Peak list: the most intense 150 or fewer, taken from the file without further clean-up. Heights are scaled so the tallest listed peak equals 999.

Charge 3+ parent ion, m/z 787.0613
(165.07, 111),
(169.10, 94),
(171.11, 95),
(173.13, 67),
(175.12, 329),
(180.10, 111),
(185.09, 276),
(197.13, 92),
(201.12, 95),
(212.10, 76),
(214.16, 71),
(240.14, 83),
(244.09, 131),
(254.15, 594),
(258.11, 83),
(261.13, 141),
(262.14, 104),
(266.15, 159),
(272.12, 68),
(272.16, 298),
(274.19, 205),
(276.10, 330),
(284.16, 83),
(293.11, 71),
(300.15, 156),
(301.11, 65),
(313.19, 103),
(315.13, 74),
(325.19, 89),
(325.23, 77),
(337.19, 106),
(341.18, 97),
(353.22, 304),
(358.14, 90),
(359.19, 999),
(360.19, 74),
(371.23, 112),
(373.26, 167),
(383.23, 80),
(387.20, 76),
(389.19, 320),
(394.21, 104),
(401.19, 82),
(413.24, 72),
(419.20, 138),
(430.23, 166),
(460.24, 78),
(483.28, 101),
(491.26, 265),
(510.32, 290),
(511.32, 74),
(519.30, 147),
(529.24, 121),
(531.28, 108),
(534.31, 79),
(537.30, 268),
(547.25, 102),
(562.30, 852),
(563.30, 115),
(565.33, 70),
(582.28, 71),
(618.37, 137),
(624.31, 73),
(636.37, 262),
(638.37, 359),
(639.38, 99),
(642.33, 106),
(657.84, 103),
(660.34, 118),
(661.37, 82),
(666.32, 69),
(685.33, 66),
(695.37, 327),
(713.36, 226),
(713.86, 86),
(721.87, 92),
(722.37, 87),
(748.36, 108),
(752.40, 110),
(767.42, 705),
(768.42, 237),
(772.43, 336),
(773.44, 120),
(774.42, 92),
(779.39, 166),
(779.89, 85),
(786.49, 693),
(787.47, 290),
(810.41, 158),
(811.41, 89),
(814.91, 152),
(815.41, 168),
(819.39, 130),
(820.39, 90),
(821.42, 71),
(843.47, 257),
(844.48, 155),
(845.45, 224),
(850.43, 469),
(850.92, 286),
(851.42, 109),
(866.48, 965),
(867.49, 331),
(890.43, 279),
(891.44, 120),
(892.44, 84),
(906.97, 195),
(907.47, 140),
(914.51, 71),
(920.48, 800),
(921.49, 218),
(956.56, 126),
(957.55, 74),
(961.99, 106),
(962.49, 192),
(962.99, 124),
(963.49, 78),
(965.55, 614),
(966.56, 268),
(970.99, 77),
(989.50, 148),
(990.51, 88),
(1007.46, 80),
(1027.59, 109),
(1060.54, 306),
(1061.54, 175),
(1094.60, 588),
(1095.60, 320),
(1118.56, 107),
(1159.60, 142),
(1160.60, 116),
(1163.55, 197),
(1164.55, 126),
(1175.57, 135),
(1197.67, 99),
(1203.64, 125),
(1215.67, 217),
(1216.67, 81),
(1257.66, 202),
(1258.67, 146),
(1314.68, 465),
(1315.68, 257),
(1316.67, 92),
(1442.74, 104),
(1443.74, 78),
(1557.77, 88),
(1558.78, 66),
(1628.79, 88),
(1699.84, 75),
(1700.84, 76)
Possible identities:
  ASIM(ox)QIAADQGYEVVEQHVVR (99%)
PTMs: oxidation on M4; Calculated mass: 2358.1638 Da; Error: -0.7 ppm; Explained intensity: 48%; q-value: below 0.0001; Source protein: Branched-chain-amino-acid aminotransferase (ilvE, Q0RDJ5); Protein positions: 213-233; Precursor neutral mass: 2358.162 Da; Residues whose order the peaks leave open: A1-I3
Annotated peaks:
  173.13 internal-SI-CO
  175.12 y1
  201.12 internal-SI
  244.09 internal-DQ
  254.15 b3-H2O
  258.11 internal-EQ
  261.13 internal-IM(ox)
  272.16 b3
  274.19 y2
  276.10 internal-M(ox)Q
  293.11 internal-YE
  301.11 internal-DQG
  313.19 internal-QIA
  315.13 internal-ADQ
  373.26 y3
  389.19 internal-IM(ox)Q
  401.19 b4-H2O
  419.20 b4
  483.28 y8++
  510.32 y4
  511.32 y4 isotope
  529.24 b5-H2O
  547.25 b5
  638.37 y5
  639.38 y5 isotope
  642.33 b6-H2O
  657.84 y11++
  660.34 b6
  713.36 b7-H2O
  721.87 y12++
  722.37 y12++ isotope
  767.42 y6
  768.42 y6 isotope
  779.39 y13++
  779.89 y13++ isotope
  814.91 y14++
  815.41 y14++ isotope
  850.43 y15++
  850.92 y15++ isotope
  851.42 y15++ 2nd isotope
  866.48 y7
  867.49 y7 isotope
  906.97 y16++
  907.47 y16++ isotope
  961.99 y17-H2O++
  962.49 y17-NH3++
  962.99 y17-NH3++ isotope
  963.49 y17-NH3++ 2nd isotope
  965.55 y8
  966.56 y8 isotope
  970.99 y17++
  1094.60 y9
  1095.60 y9 isotope
  1257.66 y10
  1258.67 y10 isotope
  1314.68 y11
  1315.68 y11 isotope
  1442.74 y12
  1443.74 y12 isotope
  1557.77 y13
  1558.78 y13 isotope
  1699.84 y15
  1700.84 y15 isotope
Apparently also in the isolation window: VATVPSVPAGPPAAPSGV, 2+, precursor 787.44. Ions: b2 171.11, y3 262.14, y4 359.19, y5 430.23, y8 695.37, y9 752.40, y11 920.48, y14 1203.64, b14 1215.67

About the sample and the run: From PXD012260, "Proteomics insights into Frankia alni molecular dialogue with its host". The sample originates from Frankia alni ACN14a. Recorded for this sample: strain: ACN14a. Peptides were produced with trypsin as the protease. Data were collected on Q Exactive.